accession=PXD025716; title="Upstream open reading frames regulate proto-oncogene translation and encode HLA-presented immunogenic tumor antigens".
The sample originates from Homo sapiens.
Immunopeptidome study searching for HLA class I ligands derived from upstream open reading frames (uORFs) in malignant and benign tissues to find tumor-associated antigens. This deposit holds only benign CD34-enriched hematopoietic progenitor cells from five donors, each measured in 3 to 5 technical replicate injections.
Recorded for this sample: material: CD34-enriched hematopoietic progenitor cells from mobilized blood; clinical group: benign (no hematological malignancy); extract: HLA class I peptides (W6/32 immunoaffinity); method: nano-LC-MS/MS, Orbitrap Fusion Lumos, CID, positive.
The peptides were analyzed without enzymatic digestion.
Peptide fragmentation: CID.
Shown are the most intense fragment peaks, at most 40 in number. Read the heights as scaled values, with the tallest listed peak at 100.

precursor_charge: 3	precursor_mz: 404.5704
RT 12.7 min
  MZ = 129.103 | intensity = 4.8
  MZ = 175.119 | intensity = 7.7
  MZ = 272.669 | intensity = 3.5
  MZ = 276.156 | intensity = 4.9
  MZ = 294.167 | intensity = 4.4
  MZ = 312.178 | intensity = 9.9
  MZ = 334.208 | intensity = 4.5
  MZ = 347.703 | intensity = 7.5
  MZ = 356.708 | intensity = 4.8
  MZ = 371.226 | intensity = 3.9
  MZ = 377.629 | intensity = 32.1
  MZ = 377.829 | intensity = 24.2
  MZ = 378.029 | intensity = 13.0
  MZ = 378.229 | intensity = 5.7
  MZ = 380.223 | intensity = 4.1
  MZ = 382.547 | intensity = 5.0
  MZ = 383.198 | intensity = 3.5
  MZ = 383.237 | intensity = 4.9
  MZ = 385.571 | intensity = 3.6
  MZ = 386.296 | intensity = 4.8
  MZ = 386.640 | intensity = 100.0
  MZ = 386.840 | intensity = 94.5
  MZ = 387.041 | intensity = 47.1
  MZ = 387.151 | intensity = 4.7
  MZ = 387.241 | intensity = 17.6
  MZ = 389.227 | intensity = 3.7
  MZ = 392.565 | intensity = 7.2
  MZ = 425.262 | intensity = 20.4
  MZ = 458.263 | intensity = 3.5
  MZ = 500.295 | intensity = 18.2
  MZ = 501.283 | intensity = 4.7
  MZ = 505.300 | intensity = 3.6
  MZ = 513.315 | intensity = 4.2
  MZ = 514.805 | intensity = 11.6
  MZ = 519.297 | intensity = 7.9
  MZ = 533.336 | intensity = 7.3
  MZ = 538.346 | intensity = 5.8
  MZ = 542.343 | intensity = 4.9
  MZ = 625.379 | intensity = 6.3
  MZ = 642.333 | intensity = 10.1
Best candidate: ARSGKSSLIHR (99%)
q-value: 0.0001
Protein's organism: Homo sapiens
Neutral mass: 1210.689 Da
Residues whose order the peaks leave open: A1-K5
Annotated peaks: 175.12 (y1), 294.17 (b6(2+)), 312.18 (y2), 347.70 (y6-H2O(2+)), 356.71 (y6(2+)), 425.26 (y3), 500.30 (b5), 519.30 (b10(2+)), 538.35 (y4), 625.38 (y5)